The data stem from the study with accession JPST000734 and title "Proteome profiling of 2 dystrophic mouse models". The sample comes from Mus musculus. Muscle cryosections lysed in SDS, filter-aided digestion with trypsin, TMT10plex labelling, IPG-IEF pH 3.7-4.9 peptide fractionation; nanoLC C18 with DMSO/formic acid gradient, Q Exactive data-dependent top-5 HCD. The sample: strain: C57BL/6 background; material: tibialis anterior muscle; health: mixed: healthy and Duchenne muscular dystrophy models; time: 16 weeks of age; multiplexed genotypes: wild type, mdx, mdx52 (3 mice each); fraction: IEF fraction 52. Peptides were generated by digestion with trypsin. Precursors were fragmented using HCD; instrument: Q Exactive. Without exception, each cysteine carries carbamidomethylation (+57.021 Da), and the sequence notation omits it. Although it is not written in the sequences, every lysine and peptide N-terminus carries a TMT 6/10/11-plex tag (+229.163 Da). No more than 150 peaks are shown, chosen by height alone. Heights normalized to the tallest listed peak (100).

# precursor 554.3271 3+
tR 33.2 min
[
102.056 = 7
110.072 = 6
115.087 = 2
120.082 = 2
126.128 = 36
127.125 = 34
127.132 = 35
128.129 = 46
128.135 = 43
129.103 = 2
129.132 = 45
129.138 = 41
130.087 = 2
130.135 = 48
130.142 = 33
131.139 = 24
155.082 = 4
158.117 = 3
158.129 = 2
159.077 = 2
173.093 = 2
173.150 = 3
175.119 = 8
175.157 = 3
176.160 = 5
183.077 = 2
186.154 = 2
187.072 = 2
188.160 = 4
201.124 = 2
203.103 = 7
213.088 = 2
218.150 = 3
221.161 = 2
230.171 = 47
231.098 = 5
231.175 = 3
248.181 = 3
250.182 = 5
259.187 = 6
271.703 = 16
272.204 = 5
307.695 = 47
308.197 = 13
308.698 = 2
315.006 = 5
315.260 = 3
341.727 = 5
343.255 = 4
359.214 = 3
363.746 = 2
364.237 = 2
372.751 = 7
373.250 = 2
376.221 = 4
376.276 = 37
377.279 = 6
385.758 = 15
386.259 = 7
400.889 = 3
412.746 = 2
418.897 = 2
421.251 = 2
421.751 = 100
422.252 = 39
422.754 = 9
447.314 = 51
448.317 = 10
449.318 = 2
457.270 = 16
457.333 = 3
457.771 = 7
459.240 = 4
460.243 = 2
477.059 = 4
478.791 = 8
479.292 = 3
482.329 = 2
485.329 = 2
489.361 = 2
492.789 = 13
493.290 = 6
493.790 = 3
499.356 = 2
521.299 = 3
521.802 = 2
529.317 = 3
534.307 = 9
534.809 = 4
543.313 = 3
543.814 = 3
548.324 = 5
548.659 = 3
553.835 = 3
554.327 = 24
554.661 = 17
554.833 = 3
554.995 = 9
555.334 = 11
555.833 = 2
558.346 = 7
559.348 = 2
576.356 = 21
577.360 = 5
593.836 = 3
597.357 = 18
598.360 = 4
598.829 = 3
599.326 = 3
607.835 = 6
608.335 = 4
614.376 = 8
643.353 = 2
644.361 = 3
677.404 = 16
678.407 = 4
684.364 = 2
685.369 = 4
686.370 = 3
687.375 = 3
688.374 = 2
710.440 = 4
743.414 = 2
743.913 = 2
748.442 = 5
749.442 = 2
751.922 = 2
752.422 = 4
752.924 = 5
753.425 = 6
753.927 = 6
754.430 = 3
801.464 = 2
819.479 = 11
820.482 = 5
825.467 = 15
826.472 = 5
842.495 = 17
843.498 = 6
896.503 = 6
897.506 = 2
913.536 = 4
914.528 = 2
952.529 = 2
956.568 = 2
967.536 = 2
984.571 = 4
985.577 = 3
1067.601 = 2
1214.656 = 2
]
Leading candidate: IRDIDAATEAK
Confidence: high, 99%
Theoretical neutral mass: 1659.9561 Da | Mass error: +2.0 ppm | Matched intensity: 83% | Bond coverage: 10 of 10 | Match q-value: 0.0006 | From protein: Oxysterol-binding protein-related protein 9 (Osbpl9, A2A8Z1) | Location: 678-688 | Species: Mus musculus | Residues the ladder does not order: none
Explained peaks: imm. E = 102.056, reporter ion = 126.128, reporter ion = 127.125, reporter ion = 127.132, reporter ion = 128.129, reporter ion = 128.135, reporter ion = 129.132, reporter ion = 129.138, reporter ion = 130.135, reporter ion = 130.142, reporter ion = 131.139, AT-H2O internal = 155.082, DA-CO internal = 159.077, AT internal = 173.093, DA internal = 187.072, TE-CO internal = 203.103, TE-H2O internal = 213.088, tag ion = 230.171, TE internal = 231.098, tag ion M+1 = 231.175, b2++ = 250.182, b3++ = 307.695, b3++ M+1 = 308.197, b3++ M+2 = 308.698, a1 = 315.260, b1 = 343.255, b4++ = 364.237, y1 = 376.276, y1 M+1 = 377.279, b5-H2O++ = 412.746, b5++ = 421.751, b5++ M+1 = 422.252, b5++ M+2 = 422.754, y2 = 447.314, y2 M+1 = 448.317, y2 M+2 = 449.318, b6++ = 457.270, b6++ M+1 = 457.771, y7-NH3++ = 459.240, b2-NH3 = 482.329, b7++ = 492.789, b7++ M+1 = 493.290, b7++ M+2 = 493.790, b2 = 499.356, b8-H2O++ = 534.307, b8-H2O++ M+1 = 534.809, b8++ = 543.313, b8++ M+1 = 543.814, precursor-H2O+++ = 548.324, precursor-H2O+++ M+1 = 548.659, precursor+++ = 554.327, precursor+++ M+1 = 554.661, precursor+++ M+2 = 554.995, precursor+++ M+3 = 555.334, y3-H2O = 558.346, y3-H2O M+1 = 559.348, y3 = 576.356, y3 M+1 = 577.360, b3-NH3 = 597.357, b3-NH3 M+1 = 598.360, b9-H2O++ = 598.829, b9-H2O++ M+1 = 599.326, b9++ = 607.835, b9++ M+1 = 608.335, b10++ = 643.353, y4 = 677.404, y4 M+1 = 678.407, b4-NH3 = 710.440, y5 = 748.442, y5 M+1 = 749.442, y6-H2O = 801.464, y6 = 819.479, y6 M+1 = 820.482, b5-NH3 = 825.467, b5-NH3 M+1 = 826.472, b5 = 842.495, b5 M+1 = 843.498, b6-NH3 = 896.503, b6-NH3 M+1 = 897.506, b6 = 913.536, a7 = 956.568, b7-NH3 = 967.536, b7 = 984.571, b7 M+1 = 985.577, b8-H2O = 1067.601, b9 = 1214.656